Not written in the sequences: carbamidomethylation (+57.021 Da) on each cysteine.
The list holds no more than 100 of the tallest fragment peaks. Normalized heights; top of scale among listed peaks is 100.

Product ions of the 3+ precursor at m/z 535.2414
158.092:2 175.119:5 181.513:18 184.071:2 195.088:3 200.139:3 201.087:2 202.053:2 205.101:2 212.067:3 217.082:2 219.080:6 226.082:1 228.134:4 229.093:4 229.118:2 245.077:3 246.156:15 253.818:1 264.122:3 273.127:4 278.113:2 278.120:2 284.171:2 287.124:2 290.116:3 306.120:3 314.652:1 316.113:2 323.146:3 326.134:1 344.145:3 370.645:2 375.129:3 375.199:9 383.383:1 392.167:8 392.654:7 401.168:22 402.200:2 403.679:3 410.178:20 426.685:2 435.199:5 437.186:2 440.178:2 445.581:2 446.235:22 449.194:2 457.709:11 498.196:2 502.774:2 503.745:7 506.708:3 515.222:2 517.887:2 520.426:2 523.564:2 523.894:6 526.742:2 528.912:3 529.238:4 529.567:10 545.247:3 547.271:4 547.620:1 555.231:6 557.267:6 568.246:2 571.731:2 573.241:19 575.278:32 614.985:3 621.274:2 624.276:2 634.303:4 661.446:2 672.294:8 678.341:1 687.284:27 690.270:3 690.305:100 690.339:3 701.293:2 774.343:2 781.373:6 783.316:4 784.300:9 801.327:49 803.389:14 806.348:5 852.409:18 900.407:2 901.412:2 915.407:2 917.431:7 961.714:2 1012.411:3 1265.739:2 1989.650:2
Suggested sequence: HGAGSYNNLDEAEAR
Conf.: 0.99
Lower-ranked matches: nothing close
Modifications: none
Mass error: +0.1 ppm
Share of listed intensity explained: 73%
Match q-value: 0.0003
Protein match: Cyclic nucleotide-binding domain-containing protein (CHLRE_07g343400v5, A0A2K3DKS7)
Protein's organism: Chlamydomonas reinhardtii
Observed mass: 1602.702 Da
Order not fixed by the main ion series: H1-G2, A3-G4
Annotated peaks: y1-NH3+ (158.092) | y1+ (175.119) | b2+ (195.088) | int(NL-CO) (200.139) | int(EA) (201.087) | int(DE-CO) (217.082) | int(NL) (228.134) | int(NN) (229.093) | int(LD) (229.118) | int(DE) (245.077) | y2+ (246.156) | int(YN) (278.113) | b6-H2O++ (278.120) | b6++ (287.124) | int(DEA) (316.113) | b4+ (323.146) | b7++ (344.145) | y3+ (375.199) | b5-H2O+ (392.167) | b8-NH3++ (392.654) | b8++ (401.168) | y7++ (402.200) | b5+ (410.178) | y4+ (446.235) | b9-NH3++ (449.194) | b9++ (457.709) | b10-NH3++ (506.708) | b10++ (515.222) | p-H2O+++ (529.238) | p-NH3+++ (529.567) | a6+ (545.247) | b6-H2O+ (555.231) | y5-H2O+ (557.267) | b6+ (573.241) | y5+ (575.278) | y6-H2O+ (672.294) | b7+ (687.284) | y6+ (690.305) | b8-H2O+ (783.316) | b8-NH3+ (784.300) | b8+ (801.327) | y7+ (803.389) | y8-NH3+ (900.407) | y8-NH3+ isotope (901.412) | y8+ (917.431) | b10-NH3+ (1012.411)

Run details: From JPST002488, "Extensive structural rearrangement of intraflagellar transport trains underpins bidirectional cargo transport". Taxon: Chlamydomonas reinhardtii. Sample details: strain: CC-4422 (dhc1b-3, mt+); genotype: dhc1b-3 temperature-sensitive dynein-2 heavy chain mutant; material: cilia; treatment: 34 °C for 10 hours, in situ DSSO cross-linking; medium: Tris-acetate-phosphate (TAP); extract: DSSO cross-linked peptides, size exclusion chromatography fraction; fraction: SEC B12. Protein digestion was performed with trypsin. Instrument for these spectra: Orbitrap Eclipse.